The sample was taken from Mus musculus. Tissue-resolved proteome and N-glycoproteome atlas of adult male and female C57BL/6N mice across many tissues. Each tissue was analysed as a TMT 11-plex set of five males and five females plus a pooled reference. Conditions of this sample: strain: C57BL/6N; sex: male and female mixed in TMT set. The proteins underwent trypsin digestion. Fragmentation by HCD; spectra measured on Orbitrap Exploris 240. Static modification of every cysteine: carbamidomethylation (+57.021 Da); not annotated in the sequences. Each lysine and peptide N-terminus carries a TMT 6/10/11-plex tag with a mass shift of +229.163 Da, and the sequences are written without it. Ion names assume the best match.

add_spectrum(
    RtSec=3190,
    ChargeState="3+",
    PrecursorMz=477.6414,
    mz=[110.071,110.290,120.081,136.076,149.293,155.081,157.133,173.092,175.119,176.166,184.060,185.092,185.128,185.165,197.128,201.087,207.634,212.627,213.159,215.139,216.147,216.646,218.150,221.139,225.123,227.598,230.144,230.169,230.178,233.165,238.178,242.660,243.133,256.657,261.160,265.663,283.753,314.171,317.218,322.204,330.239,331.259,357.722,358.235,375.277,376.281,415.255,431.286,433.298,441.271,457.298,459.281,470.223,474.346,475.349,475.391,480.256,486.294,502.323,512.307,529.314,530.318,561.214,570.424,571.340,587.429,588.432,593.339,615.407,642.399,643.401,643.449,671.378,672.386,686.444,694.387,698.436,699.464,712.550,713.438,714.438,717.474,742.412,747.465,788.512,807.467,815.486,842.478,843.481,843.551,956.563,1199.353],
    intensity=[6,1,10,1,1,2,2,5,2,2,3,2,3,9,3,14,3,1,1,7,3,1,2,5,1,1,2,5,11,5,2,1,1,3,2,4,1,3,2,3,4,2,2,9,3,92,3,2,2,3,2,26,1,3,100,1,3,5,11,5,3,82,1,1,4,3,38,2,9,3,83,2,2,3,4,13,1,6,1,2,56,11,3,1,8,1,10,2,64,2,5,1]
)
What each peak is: 376.281 -> y1 +K; 475.349 -> y2 +V; 238.178 -> y2^2+; 588.432 -> y3 +L; 717.474 -> y4 +E; 788.512 -> y5 +A; 358.235 -> b1 +Q; 459.281 -> b2 +T; 530.318 -> b3 +A; 643.401 -> b4 +L; 714.438 -> b5 +A; 843.481 -> b6 +E; 956.563 -> b7 +L; 570.424 -> y3-H2O; 699.464 -> y4-H2O; 441.271 -> b2-H2O; 512.307 -> b3-H2O; 330.239 -> a1; 431.286 -> a2; 502.323 -> a3; 615.407 -> a4; 686.444 -> a5; 815.486 -> a6; 155.081 -> internal TA-H2O; 157.133 -> internal AL-CO; 173.092 -> internal TA; 185.128 -> internal AL; 185.165 -> internal LV-CO; 201.087 -> internal AE; 213.159 -> internal LV; 215.139 -> internal EL-CO; 225.123 -> internal EL-H2O; 243.133 -> internal EL; 314.171 -> internal LAE
Interpretation: QTALAELVK
Match probability: 90%
Calculated mass: 1429.8910 Da | Precursor error: +7.9 ppm | Protein: Albumin (Alb, P07724) | Species: Mus musculus